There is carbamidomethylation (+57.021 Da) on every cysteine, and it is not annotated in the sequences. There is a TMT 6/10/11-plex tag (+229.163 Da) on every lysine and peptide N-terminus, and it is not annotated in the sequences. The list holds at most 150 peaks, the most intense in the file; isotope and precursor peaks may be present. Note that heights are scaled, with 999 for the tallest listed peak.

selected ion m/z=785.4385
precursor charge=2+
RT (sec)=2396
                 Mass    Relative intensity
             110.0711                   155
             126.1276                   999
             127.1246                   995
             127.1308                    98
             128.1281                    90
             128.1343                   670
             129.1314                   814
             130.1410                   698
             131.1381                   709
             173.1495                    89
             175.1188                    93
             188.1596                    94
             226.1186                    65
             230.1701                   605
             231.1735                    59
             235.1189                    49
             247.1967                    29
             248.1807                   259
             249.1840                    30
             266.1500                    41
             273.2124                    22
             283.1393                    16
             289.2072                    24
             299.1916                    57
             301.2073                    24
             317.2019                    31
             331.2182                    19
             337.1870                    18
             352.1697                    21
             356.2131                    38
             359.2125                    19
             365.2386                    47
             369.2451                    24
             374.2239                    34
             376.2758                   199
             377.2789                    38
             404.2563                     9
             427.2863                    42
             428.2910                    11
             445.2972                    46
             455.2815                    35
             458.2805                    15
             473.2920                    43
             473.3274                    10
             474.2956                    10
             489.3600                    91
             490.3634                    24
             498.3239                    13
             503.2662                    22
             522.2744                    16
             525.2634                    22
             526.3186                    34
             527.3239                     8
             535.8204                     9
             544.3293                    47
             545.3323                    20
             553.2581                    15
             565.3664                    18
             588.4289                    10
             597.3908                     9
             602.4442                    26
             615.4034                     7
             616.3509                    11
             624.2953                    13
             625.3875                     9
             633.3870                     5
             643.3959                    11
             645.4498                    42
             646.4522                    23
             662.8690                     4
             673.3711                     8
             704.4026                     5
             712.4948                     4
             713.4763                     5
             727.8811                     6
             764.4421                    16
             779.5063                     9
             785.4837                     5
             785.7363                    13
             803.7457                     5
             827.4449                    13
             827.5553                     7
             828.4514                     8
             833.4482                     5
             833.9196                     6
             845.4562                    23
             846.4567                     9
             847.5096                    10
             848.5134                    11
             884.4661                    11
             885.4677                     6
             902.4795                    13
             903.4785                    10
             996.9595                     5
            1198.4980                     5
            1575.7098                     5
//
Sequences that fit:
1) S[Phospho]GVAVSDGVIK, likely
2) SGVAVS[Phospho]DGVIK, long shot
Protein match: Cofilin-1 (CFL1, P23528); Protein's organism: Homo sapiens
Annotated peaks for the leading candidate: 376.28 y1, 489.36 y2, 588.43 y3, 645.45 y4, 847.51 y6, 553.26 b3, 624.30 b4, 356.21 b2-98, 455.28 b3-98, 526.32 b4-98, 625.39 b5-98, 827.44 b7-98, 884.47 b8-98, 525.26 a3, 230.17 whole tag, 126.13 tag reporter, 127.12 tag reporter, 127.13 tag reporter, 128.13 tag reporter, 128.13 tag reporter, 129.13 tag reporter, 130.14 tag reporter, 131.14 tag reporter, 231.17 whole tag 13C, 377.28 y1 13C, 490.36 y2 13C, 527.32 b4-98 13C, 646.45 y4 13C, 828.45 b7-98 13C, 848.51 y6 13C, 885.47 b8-98 13C

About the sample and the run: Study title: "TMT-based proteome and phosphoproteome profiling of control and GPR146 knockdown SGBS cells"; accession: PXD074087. Organism(s): Homo sapiens. The proteins were cleaved with trypsin. Acquisition details: instrument Orbitrap Fusion Lumos, fragmentation HCD.